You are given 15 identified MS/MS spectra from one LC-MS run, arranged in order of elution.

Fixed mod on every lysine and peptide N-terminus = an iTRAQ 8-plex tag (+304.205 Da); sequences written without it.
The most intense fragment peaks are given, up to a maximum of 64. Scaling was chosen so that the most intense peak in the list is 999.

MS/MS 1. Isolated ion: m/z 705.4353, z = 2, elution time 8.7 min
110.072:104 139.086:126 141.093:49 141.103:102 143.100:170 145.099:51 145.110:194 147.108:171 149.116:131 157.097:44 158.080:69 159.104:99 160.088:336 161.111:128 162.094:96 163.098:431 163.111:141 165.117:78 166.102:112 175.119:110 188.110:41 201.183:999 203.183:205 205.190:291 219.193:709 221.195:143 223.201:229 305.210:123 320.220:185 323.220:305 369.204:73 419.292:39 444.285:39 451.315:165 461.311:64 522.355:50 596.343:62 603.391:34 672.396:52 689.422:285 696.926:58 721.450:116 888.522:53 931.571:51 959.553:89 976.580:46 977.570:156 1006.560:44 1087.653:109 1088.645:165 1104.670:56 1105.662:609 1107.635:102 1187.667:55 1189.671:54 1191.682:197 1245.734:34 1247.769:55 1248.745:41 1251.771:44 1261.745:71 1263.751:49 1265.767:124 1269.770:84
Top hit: RLDAQAK [fairly confident]
Fragment assignments: 305.210 (whole tag) | 451.315 (y1) | 461.311 (b1) | 522.355 (y2) | 672.396 (b3-NH3) | 689.422 (b3) | 696.926 (precursor-NH3^2) | 721.450 (y4) | 888.522 (b5) | 959.553 (b6)

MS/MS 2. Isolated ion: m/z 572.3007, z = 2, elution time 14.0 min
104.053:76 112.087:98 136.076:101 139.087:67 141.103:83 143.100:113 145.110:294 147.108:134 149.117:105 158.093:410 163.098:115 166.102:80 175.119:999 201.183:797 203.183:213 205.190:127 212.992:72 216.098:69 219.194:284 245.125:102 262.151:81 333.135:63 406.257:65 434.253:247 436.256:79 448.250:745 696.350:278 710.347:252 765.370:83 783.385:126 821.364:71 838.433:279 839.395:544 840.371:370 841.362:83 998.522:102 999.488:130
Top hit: EFDSVSR [confident]
Fragment assignments: 112.087 (imm. R-NH3) | 158.093 (y1-NH3) | 175.119 (y1) | 245.125 (y2-NH3) | 262.151 (y2) | 406.257 (a1) | 434.253 (b1) | 448.250 (y4) | 696.350 (b3) | 710.347 (y6) | 765.370 (b4-H2O) | 783.385 (b4)

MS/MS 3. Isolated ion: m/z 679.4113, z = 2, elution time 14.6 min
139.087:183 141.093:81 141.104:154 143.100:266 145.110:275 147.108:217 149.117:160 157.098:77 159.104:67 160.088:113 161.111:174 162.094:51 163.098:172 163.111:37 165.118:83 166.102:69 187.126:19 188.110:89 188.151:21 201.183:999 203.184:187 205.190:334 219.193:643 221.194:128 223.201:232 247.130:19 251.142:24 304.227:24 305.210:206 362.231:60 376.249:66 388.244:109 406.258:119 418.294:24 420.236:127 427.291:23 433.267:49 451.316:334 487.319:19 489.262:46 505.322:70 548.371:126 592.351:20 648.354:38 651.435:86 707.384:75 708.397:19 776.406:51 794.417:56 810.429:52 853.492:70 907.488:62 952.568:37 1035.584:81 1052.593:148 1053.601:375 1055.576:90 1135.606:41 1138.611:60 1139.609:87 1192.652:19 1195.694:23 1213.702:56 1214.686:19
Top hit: TVSDSIK [fairly confident]
Fragment assignments: 305.210 (whole tag) | 406.258 (b1) | 451.316 (y1) | 487.319 (b2-H2O) | 505.322 (b2) | 592.351 (b3) | 651.435 (y3) | 707.384 (b4) | 776.406 (b5-H2O) | 794.417 (b5) | 853.492 (y5) | 907.488 (b6) | 952.568 (y6)

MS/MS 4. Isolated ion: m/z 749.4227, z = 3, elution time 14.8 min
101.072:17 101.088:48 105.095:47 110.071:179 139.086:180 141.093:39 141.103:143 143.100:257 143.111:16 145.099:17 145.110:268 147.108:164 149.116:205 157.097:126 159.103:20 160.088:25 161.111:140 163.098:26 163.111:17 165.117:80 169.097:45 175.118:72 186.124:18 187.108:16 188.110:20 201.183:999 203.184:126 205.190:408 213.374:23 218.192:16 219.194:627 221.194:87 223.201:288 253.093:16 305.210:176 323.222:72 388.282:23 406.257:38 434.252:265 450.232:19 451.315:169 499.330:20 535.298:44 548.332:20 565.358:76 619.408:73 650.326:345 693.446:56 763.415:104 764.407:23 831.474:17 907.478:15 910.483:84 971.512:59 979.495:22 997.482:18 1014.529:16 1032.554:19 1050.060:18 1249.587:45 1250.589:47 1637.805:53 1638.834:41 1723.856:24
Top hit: ETDIFSHDKNK [confident]
Fragment assignments: 110.071 (imm. H) | 305.210 (whole tag) | 406.257 (a1) | 434.252 (b1) | 451.315 (y1) | 499.330 (y3^2) | 535.298 (b2) | 548.332 (y2-NH3) | 565.358 (y2) | 650.326 (b3) | 763.415 (b4) | 910.483 (b5) | 979.495 (b6-H2O) | 1249.587 (b8) | 1250.589 (b8 isotope)

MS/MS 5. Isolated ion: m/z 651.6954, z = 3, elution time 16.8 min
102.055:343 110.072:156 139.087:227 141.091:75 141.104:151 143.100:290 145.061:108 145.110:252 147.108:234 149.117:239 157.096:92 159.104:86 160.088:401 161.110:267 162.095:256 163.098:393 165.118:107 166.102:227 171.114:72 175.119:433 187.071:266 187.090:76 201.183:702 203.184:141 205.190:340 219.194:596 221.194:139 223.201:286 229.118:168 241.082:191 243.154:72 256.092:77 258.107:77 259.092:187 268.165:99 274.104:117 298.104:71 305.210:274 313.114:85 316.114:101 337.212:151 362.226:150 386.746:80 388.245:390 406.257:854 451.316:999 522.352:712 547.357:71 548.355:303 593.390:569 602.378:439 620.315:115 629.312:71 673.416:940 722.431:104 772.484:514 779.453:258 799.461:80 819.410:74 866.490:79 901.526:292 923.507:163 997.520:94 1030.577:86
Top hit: TPVAVEEGSGEAAK [confident]
Fragment assignments: 102.055 (imm. E) | 256.092 (int(EGS-H2O)) | 258.107 (int(GEA)) | 268.165 (int(PVA)) | 274.104 (int(EGS)) | 298.104 (int(EEG-H2O)) | 305.210 (whole tag) | 316.114 (int(EEG)) | 406.257 (b1) | 451.316 (y1) | 522.352 (y2) | 593.390 (y3) | 602.378 (b3) | 673.416 (b4) | 722.431 (y4) | 772.484 (b5) | 779.453 (y5) | 866.490 (y6) | 901.526 (b6) | 923.507 (y7) | 1030.577 (b7)

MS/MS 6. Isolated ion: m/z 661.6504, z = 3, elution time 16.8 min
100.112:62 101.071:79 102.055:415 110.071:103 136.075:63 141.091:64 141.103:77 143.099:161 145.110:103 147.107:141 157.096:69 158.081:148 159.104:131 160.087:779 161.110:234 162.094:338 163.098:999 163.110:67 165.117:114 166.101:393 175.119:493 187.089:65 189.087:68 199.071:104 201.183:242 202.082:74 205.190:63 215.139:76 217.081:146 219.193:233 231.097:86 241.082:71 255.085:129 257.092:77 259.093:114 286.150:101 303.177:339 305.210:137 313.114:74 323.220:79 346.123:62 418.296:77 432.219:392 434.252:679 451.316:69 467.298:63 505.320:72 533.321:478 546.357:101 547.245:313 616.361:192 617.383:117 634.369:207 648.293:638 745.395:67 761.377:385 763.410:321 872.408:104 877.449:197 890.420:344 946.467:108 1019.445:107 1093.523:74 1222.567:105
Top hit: EVTENSEELTDEQR [confident]
Fragment assignments: 101.071 (imm. Q) | 102.055 (imm. E) | 175.119 (y1) | 189.087 (int(SE-CO)) | 199.071 (int(SE-H2O)) | 202.082 (int(NS)) | 215.139 (int(LT)) | 217.081 (int(SE)) | 231.097 (int(TE)) | 241.082 (int(EE-H2O)) | 259.093 (int(EE)) | 286.150 (y2-NH3) | 303.177 (y2) | 305.210 (whole tag) | 346.123 (int(SEE)) | 432.219 (y3) | 434.252 (b1) | 505.320 (a2) | 533.321 (b2) | 547.245 (y4) | 616.361 (b3-H2O) | 634.369 (b3) | 648.293 (y5) | 745.395 (b4-H2O) | 761.377 (y6) | 763.410 (b4) | 872.408 (y7-H2O) | 877.449 (b5) | 890.420 (y7) | 946.467 (b6-H2O) | 1093.523 (b7) | 1222.567 (b8)

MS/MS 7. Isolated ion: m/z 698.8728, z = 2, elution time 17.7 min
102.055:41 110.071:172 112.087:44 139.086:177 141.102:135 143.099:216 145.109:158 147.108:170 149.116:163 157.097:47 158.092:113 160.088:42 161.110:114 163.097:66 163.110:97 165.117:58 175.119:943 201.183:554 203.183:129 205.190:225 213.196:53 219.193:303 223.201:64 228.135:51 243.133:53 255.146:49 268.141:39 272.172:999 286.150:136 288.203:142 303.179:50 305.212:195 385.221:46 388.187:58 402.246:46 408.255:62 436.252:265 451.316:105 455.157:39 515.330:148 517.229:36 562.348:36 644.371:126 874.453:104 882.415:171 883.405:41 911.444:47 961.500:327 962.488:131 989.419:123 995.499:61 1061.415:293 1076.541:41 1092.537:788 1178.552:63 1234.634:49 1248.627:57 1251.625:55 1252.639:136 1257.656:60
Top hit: MSTEEIVQR [confident]
Fragment assignments: 102.055 (imm. E) | 112.087 (imm. R-NH3) | 158.092 (y1-NH3) | 175.119 (y1) | 286.150 (y2-NH3) | 303.179 (y2) | 305.212 (whole tag) | 385.221 (y3-NH3) | 402.246 (y3) | 408.255 (a1) | 436.252 (b1) | 515.330 (y4) | 644.371 (y5) | 874.453 (y7) | 882.415 (b5) | 961.500 (y8) | 995.499 (b6)

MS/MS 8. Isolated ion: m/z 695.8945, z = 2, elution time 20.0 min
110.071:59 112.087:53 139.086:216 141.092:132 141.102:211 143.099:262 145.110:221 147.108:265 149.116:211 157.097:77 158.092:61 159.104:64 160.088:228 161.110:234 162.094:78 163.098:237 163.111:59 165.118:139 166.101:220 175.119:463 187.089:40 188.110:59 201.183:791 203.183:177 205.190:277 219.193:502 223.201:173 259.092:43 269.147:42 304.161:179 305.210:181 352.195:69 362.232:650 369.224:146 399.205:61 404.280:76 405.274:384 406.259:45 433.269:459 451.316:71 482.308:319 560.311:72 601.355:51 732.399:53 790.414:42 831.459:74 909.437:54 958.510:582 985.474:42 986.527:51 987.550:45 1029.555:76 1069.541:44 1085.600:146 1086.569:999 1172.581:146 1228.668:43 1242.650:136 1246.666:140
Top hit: GAPAMVLSQGR [confident]
Fragment assignments: 112.087 (imm. R-NH3) | 158.092 (y1-NH3) | 175.119 (y1) | 305.210 (whole tag) | 362.232 (b1) | 399.205 (int(PAMV)) | 405.274 (a2) | 433.269 (b2) | 560.311 (y5) | 601.355 (b4) | 732.399 (b5) | 790.414 (y7) | 831.459 (b6) | 958.510 (y9) | 1029.555 (y10)

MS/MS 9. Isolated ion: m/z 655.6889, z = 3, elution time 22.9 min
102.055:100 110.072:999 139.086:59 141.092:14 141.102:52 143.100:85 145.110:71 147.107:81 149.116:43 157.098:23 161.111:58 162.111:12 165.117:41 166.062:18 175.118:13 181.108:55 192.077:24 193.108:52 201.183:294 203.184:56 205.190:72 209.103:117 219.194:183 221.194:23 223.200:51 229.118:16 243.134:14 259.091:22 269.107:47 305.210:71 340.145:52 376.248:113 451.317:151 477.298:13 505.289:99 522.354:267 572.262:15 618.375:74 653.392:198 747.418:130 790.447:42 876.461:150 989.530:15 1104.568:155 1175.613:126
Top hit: AELEELDAHMAK [confident]
Fragment assignments: 102.055 (imm. E) | 110.072 (imm. H) | 181.108 (int(AH-CO)) | 209.103 (int(AH)) | 229.118 (int(LD)) | 243.134 (int(EL)) | 259.091 (int(EE)) | 269.107 (int(HM)) | 305.210 (whole tag) | 340.145 (int(AHM)) | 376.248 (b1) | 451.317 (y1) | 477.298 (a2) | 505.289 (b2) | 522.354 (y2) | 618.375 (b3) | 653.392 (y3) | 747.418 (b4) | 790.447 (y4) | 876.461 (b5) | 989.530 (b6) | 1104.568 (b7) | 1175.613 (b8)

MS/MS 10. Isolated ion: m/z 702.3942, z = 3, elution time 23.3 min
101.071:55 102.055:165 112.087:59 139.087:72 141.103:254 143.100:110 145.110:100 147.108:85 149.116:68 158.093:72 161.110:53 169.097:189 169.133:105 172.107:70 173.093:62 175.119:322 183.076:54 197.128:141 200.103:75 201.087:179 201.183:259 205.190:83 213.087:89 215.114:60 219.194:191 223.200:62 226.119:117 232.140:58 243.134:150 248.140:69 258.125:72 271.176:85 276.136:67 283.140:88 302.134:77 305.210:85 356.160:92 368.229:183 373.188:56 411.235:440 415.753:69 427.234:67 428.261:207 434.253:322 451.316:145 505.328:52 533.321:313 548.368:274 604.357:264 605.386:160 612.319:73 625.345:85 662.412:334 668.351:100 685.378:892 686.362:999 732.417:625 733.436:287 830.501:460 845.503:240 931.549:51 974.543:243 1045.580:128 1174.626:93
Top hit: EVAQLEAETPAGGPK [confident]
Fragment assignments: 101.071 (imm. Q) | 102.055 (imm. E) | 226.119 (int(PAG)) | 283.140 (int(PAGG)) | 302.134 (int(AET)) | 305.210 (whole tag) | 415.753 (y6^2) | 434.253 (b1) | 451.316 (y1) | 505.328 (a2) | 533.321 (b2) | 548.368 (y2) | 604.357 (b3) | 605.386 (y3) | 662.412 (y4) | 732.417 (b4) | 830.501 (y6) | 845.503 (b5) | 931.549 (y7) | 974.543 (b6) | 1045.580 (b7) | 1174.626 (b8)

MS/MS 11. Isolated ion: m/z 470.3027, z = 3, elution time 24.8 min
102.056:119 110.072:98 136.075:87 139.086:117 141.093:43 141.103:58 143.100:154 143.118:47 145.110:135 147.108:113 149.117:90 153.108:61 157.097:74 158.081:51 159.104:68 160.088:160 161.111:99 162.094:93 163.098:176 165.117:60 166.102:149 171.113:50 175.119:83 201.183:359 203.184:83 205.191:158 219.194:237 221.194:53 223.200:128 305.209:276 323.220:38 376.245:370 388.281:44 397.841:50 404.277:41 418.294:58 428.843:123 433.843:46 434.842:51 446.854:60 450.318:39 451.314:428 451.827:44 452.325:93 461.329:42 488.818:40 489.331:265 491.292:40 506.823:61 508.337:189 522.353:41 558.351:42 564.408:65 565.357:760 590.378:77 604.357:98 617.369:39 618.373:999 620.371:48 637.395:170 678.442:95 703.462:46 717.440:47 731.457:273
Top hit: AIEILGGK [confident]
Fragment assignments: 102.056 (imm. E) | 143.118 (int(LG-CO)) | 171.113 (int(LG)) | 305.209 (whole tag) | 376.245 (b1) | 451.314 (y1) | 489.331 (b2) | 508.337 (y2) | 565.357 (y3) | 590.378 (a3) | 618.373 (b3) | 678.442 (y4) | 703.462 (a4) | 731.457 (b4)

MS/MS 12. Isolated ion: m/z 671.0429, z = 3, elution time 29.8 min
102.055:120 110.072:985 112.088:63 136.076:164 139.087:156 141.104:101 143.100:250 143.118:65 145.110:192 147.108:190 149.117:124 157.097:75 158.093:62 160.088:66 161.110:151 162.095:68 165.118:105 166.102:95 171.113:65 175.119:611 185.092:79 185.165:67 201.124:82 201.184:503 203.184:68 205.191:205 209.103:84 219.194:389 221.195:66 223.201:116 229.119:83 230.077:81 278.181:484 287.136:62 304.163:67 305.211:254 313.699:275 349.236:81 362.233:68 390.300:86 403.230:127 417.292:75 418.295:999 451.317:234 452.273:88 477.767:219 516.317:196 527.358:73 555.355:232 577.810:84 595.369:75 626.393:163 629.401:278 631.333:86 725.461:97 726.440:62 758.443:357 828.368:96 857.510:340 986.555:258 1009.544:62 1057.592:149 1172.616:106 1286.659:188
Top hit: LHAVNDAEVELLVER [confident]
Fragment assignments: 102.055 (imm. E) | 110.072 (imm. H) | 112.088 (imm. R-NH3) | 143.118 (int(AV-CO)) | 158.093 (y1-NH3) | 171.113 (int(AV)) | 175.119 (y1) | 201.124 (int(EV-CO)) | 209.103 (int(HA)) | 229.119 (int(EV)) | 230.077 (int(ND)) | 278.181 (b2^2) | 287.136 (y2-NH3) | 304.163 (y2) | 305.211 (whole tag) | 313.699 (b3^2) | 390.300 (a1) | 403.230 (y3) | 418.295 (b1) | 477.767 (b6^2) | 516.317 (y4) | 527.358 (a2) | 555.355 (b2) | 577.810 (b8^2) | 626.393 (b3) | 629.401 (y5) | 725.461 (b4) | 758.443 (y6) | 857.510 (y7) | 986.555 (y8) | 1057.592 (y9) | 1172.616 (y10) | 1286.659 (y11)

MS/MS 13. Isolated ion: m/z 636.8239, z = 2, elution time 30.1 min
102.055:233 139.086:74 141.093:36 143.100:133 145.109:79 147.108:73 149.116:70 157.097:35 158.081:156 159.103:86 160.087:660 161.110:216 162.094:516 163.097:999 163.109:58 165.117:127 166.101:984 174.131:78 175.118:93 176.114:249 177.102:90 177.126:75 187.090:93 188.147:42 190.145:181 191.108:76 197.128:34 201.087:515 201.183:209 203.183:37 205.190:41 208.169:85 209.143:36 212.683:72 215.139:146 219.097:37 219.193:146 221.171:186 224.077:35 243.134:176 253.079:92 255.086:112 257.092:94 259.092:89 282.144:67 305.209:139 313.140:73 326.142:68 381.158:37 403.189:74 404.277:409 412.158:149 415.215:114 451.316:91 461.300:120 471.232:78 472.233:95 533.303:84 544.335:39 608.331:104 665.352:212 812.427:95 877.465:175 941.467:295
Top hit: VGM(ox)GFELEA [confident]
Fragment assignments: 102.055 (imm. E) | 201.087 (y2-H2O) | 219.097 (y2) | 305.209 (whole tag) | 404.277 (b1) | 461.300 (b2) | 544.335 (b3-CH4SO) | 608.331 (b3) | 665.352 (b4) | 812.427 (b5) | 877.465 (b6-CH4SO) | 941.467 (b6)

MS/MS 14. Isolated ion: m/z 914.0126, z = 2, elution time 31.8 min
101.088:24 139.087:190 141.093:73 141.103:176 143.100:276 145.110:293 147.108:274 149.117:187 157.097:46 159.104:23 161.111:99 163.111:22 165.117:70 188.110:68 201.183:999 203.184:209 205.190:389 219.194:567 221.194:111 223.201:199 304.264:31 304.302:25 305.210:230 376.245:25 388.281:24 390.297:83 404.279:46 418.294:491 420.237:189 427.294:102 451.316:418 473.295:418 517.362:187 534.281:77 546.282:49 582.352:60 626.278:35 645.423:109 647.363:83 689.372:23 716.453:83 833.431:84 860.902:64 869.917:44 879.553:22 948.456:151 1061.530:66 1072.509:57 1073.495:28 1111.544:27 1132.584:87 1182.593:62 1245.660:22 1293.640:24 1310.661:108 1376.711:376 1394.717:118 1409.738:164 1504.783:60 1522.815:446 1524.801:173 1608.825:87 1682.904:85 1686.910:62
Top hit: DNLADDLALMK [confident]
Fragment assignments: 305.210 (whole tag) | 420.237 (b1) | 451.316 (y1) | 534.281 (b2) | 582.352 (y2) | 647.363 (b3) | 833.431 (b5) | 879.553 (y5) | 948.456 (b6) | 1061.530 (b7) | 1132.584 (b8) | 1245.660 (b9) | 1376.711 (b10)

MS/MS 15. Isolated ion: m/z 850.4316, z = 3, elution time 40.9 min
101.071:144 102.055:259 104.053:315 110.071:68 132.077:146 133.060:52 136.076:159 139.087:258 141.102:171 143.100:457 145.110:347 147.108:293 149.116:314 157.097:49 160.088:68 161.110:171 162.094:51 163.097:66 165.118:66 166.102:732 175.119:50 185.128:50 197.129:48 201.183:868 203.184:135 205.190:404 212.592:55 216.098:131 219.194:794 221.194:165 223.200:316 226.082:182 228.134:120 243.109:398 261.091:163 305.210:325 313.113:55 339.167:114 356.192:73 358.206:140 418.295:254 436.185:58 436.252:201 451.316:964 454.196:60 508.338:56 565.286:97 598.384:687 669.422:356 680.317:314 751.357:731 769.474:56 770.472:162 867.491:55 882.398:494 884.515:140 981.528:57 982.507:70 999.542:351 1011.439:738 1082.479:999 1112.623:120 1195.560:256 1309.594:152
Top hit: MEDAMEAINQLDNTAFK [confident]
Fragment assignments: 101.071 (imm. Q) | 102.055 (imm. E) | 104.053 (imm. M) | 185.128 (int(AI)) | 216.098 (int(NT)) | 228.134 (int(IN)) | 243.109 (int(NQ)) | 261.091 (int(ME)) | 305.210 (whole tag) | 356.192 (int(INQ)) | 436.252 (b1) | 451.316 (y1) | 598.384 (y2) | 669.422 (y3) | 680.317 (b3) | 751.357 (b4) | 770.472 (y4) | 867.491 (y5-NH3) | 882.398 (b5) | 884.515 (y5) | 981.528 (y6-H2O) | 982.507 (y6-NH3) | 999.542 (y6) | 1011.439 (b6) | 1082.479 (b7) | 1112.623 (y7) | 1195.560 (b8) | 1309.594 (b9)

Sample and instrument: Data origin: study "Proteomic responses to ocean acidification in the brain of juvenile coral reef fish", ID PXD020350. Taxon: Acanthochromis polyacanthus. Experimental condition: material: whole brain; time: juvenile, 5 weeks old; extract: protein, tryptic peptides, SCX fractionated; mixed channels: control and elevated CO2 (short-term, long-term, inter-generational) for sensitive and tolerant parental phenotypes. Proteins were cut into peptides with trypsin. Mass spectrometer: Q Exactive HF.